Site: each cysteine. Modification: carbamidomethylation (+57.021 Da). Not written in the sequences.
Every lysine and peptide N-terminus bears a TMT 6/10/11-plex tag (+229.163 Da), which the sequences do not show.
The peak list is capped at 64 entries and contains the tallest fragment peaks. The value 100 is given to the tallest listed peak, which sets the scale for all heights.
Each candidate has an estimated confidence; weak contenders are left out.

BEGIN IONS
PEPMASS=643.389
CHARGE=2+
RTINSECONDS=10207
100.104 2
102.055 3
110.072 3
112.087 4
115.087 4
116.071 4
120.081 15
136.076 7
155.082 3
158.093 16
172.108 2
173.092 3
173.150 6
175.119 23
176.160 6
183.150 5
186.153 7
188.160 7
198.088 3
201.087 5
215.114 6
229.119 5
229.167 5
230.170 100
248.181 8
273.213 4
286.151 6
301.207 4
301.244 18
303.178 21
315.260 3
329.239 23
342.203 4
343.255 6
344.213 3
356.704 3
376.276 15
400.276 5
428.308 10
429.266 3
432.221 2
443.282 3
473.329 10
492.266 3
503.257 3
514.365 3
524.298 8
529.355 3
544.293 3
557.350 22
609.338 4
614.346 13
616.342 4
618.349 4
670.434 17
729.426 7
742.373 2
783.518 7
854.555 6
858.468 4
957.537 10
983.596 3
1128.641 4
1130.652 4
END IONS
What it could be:
1. VVELLAEAGR, probability 99%
Modified residues: only the fixed ones; Calculated monoisotopic mass: 1284.7604 Da; Matched intensity: 64%; Bonds covered: 8 of 9; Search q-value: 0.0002; Taxon: Emiliania huxleyi; Neutral mass: 1284.763 Da; Residues whose order the peaks leave open: A8-G9
Annotated peaks: 102.055 (immonium E), 112.087 (immonium R-NH3), 158.093 (y1-NH3), 173.092 (internal AE-CO), 175.119 (y1), 201.087 (internal AE), 215.114 (y2-NH3), 229.119 (internal VE), 230.170 (whole tag), 286.151 (y3-NH3), 301.244 (a1), 303.178 (y3), 329.239 (b1), 342.203 (internal VEL), 356.704 (y7-NH3 2+), 428.308 (b2), 432.221 (y4), 503.257 (y5), 529.355 (a3), 557.350 (b3), 616.342 (y6), 670.434 (b4), 729.426 (y7), 783.518 (b5), 854.555 (b6), 858.468 (y8), 957.537 (y9), 983.596 (b7)

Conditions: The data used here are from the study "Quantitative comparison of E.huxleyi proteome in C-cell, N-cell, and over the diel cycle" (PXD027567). The sample material stems from Emiliania huxleyi. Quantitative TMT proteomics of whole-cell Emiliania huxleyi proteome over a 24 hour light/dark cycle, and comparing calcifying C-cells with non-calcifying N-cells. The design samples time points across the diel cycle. The sample was digested using trypsin. Instrument and fragmentation method: Q Exactive HF, HCD.